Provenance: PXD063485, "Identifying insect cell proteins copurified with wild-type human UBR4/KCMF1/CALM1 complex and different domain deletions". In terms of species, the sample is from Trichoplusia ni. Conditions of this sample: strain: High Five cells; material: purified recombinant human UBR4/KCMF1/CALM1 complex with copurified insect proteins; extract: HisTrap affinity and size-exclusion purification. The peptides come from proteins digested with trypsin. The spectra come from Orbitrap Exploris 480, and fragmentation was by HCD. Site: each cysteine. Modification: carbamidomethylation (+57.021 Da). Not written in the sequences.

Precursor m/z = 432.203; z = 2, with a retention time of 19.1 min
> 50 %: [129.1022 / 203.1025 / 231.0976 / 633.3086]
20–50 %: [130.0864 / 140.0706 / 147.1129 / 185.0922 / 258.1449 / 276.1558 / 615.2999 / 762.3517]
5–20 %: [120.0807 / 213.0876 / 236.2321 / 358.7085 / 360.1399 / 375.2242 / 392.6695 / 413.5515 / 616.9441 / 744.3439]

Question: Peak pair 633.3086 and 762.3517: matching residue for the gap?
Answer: The gap equals 129.0431 and corresponds to glutamate (E), which has a residue mass of 129.0426.

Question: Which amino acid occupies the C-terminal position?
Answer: Residue: lysine (K).

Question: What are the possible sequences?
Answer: TEEEVEK (prob. 0.99)

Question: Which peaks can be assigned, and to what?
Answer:
129.1022 → y1-H2O
130.0864 → y1-NH3
147.1129 → y1
203.1025 → a2
213.0876 → b2-H2O
231.0976 → b2
258.1449 → y2-H2O
276.1558 → y2
360.1399 → b3
375.2242 → y3
615.2999 → y5-H2O
633.3086 → y5
744.3439 → y6-H2O
762.3517 → y6